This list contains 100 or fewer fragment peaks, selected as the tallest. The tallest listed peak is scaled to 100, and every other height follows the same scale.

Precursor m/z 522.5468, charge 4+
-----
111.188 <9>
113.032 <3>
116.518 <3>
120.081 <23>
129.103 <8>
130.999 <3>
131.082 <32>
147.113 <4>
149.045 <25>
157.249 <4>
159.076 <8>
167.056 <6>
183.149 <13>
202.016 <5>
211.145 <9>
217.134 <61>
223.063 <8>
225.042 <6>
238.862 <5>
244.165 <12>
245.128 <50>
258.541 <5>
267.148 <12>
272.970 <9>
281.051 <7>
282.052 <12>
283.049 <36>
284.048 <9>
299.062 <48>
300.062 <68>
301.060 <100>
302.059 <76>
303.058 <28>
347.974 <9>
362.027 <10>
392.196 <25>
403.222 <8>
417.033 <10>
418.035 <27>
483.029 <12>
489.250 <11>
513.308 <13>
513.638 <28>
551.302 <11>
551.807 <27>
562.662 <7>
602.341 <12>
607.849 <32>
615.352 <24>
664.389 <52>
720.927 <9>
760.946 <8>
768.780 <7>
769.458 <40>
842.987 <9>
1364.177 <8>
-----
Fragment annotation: y1 = 147.113 | y2 = 244.165 | y11^2+ = 551.302 | y12^2+ = 607.849 | y14^2+ = 720.927 | y15^2+ = 769.458 | y15^3+ = 513.308 | y16^2+ = 842.987 | y18^4+ = 483.029 | b2 = 159.076 | b12^2+ = 664.389 | b18^3+ = 615.352 | y1-H2O = 129.103 | y15-NH3^2+ = 760.946 | a2 = 131.082 | PFF internal = 392.196 | PFFP internal = 489.250 | immonium F = 120.081
Sequences that fit:
- SAPFFPIIIGRKPGSTSSPK, fairly confident
Formula: C97H155N25O26
Calculated mass: 2086.1575 Da
Error: +0.3 ppm
Intensity explained: 30%
Organism: Homo sapiens
Observed mass: 2086.158 Da

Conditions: In terms of species, the sample is from Homo sapiens. Digestion protease: trypsin. Fragmentation technique: HCD.